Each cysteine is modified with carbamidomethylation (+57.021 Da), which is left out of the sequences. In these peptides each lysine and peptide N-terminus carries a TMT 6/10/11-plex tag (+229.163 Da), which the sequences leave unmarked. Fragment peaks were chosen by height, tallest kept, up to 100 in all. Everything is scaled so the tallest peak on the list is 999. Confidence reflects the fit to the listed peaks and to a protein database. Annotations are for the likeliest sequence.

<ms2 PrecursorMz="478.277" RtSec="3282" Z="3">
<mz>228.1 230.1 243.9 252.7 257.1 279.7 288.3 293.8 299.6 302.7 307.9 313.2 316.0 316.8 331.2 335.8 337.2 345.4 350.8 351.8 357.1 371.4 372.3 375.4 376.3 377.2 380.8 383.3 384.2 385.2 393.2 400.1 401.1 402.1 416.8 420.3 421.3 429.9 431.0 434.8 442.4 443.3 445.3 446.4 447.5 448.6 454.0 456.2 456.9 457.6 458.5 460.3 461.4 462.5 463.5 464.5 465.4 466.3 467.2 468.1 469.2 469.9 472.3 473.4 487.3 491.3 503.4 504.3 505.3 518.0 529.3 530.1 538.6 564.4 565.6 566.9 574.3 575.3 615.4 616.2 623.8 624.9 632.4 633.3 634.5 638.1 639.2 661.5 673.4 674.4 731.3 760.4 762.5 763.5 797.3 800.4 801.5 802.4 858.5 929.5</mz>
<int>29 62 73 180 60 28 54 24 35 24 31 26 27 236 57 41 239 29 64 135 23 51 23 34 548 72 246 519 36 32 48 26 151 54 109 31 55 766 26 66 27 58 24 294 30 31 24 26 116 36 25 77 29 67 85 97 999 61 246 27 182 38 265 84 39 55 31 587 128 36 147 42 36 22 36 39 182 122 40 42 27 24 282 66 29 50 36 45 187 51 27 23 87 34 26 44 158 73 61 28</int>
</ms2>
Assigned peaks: 252.7 = y2++, 316.8 = y4++, 337.2 = b4++, 376.3 = y1, 377.2 = y1 iso1, 380.8 = y5++, 401.1 = b5++, 429.9 = b6++, 446.4 = b2, 447.5 = b2 iso1, 465.4 = b7++, 472.3 = precursor-H2O+++, 504.3 = y2, 505.3 = y2 iso1, 529.3 = b8++, 574.3 = b3, 632.4 = y4, 633.3 = y4 iso1, 673.4 = b4, 674.4 = b4 iso1, 760.4 = y5, 801.5 = b5, 802.4 = b5 iso1, 858.5 = b6, 929.5 = b7
Likeliest peptide: SEQVQGAQK
Conf.: 99%
Mods: only the fixed ones | Theoretical neutral mass: 1431.8087 Da | Intensity explained: 58% | Source protein: Tyrosine-protein kinase JAK1 (JAK1, P23458) | Residues: 485-493 | Taxon: Homo sapiens | Measured neutral mass: 1431.809 Da

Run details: Species: Homo sapiens. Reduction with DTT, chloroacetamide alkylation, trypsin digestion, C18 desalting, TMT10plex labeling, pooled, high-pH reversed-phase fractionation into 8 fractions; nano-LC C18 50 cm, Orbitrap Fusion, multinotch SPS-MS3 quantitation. Enzyme: trypsin. Fragment spectra were generated by CID and measured on Orbitrap Fusion. Fragments were measured at unit resolution, so match them within 0.5 m/z.